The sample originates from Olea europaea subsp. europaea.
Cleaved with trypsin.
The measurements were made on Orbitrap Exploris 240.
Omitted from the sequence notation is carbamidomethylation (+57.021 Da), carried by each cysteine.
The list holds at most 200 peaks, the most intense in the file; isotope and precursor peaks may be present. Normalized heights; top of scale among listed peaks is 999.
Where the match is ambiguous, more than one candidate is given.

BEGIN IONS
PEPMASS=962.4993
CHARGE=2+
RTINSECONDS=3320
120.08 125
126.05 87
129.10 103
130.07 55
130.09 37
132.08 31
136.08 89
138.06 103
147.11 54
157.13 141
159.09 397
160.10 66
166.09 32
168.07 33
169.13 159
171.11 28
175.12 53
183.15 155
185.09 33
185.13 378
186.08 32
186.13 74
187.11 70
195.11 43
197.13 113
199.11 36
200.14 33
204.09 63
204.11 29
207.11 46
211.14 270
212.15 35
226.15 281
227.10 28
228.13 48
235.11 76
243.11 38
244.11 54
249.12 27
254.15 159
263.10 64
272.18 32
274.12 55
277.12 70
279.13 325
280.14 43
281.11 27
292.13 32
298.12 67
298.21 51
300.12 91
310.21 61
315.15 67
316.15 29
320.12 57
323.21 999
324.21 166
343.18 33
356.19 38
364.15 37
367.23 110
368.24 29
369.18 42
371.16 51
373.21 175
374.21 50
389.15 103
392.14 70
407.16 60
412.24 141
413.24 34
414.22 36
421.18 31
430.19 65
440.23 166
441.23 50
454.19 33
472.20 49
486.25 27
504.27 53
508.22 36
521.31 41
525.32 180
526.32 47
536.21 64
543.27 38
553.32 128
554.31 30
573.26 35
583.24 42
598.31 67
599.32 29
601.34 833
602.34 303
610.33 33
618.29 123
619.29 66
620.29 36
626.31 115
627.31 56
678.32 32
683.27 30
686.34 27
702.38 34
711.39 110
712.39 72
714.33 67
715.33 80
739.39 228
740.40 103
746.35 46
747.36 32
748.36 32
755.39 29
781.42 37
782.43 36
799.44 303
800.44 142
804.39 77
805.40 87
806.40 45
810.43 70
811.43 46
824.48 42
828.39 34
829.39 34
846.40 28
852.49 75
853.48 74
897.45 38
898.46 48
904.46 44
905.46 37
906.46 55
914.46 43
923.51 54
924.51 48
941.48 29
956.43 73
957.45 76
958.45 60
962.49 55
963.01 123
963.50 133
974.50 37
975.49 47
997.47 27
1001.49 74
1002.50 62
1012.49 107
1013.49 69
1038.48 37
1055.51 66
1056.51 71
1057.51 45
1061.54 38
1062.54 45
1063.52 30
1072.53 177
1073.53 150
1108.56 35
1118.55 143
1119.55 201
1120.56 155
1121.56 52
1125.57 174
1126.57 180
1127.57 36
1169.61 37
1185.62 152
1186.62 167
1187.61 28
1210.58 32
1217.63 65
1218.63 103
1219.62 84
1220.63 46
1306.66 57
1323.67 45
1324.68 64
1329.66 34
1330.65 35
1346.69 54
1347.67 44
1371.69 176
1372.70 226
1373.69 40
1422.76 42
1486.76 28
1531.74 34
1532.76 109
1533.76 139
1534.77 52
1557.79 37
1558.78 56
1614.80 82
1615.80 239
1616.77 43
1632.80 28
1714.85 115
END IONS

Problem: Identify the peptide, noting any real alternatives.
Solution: IPVGWWIASDPTPPKPY (99%)

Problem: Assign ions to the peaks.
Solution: 279.13 y2 | 601.34 y5 | 702.38 y6 | 799.44 y7 | 914.46 y8 | 1001.49 y9 | 1072.53 y10 | 1185.62 y11 | 1371.69 y12 | 1557.79 y13 | 1614.80 y14 | 211.14 b2 | 310.21 b3 | 367.23 b4 | 553.32 b5 | 739.39 b6 | 852.49 b7 | 923.51 b8 | 1125.57 b10 | 1323.67 b12 | 781.42 y7-H2O | 1055.51 y10-NH3 | 183.15 a2 | 525.32 a5 | 711.39 a6 | 824.48 a7 | 254.15 internal PVG | 300.12 internal SDP | 323.21 internal PPK | 343.18 internal VGW | 371.16 internal ASDP | 430.19 internal GWW | 440.23 internal PVGW | 521.31 internal PTPPK | 543.27 internal GWWI | 626.31 internal PVGWW | 136.08 immonium Y | 159.09 immonium W | 160.10 immonium W 13C | 212.15 b2 13C | 280.14 y2 13C | 324.21 internal PPK 13C | 368.24 b4 13C | 441.23 internal PVGW 13C | 526.32 a5 13C | 554.31 b5 13C | 602.34 y5 13C | 627.31 internal PVGWW 13C | 712.39 a6 13C | 740.40 b6 13C | 782.43 y7-H2O 13C | 800.44 y7 13C | 853.48 b7 13C | 924.51 b8 13C | 1056.51 y10-NH3 13C | 1057.51 y10-NH3 13C2 | 1073.53 y10 13C | 1126.57 b10 13C | 1127.57 b10 13C2 | 1186.62 y11 13C | 1187.61 y11 13C2 | 1324.68 b12 13C | 1372.70 y12 13C

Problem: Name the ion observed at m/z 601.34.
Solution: The peak at m/z 601.34 belongs to y5, i.e. the last 5 residues (PPKPY), charge 1+.

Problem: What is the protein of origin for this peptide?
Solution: Probable glucan 1,3-beta-glucosidase A (OLEA9_A051307, A0A8S0TCS7), residues 247 to 263; it is shared, with other genes numbering 1.

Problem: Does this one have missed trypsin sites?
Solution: The peptide contains none.

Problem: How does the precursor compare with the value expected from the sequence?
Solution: The error is -4.7 ppm, given a calculated m/z of 962.5038.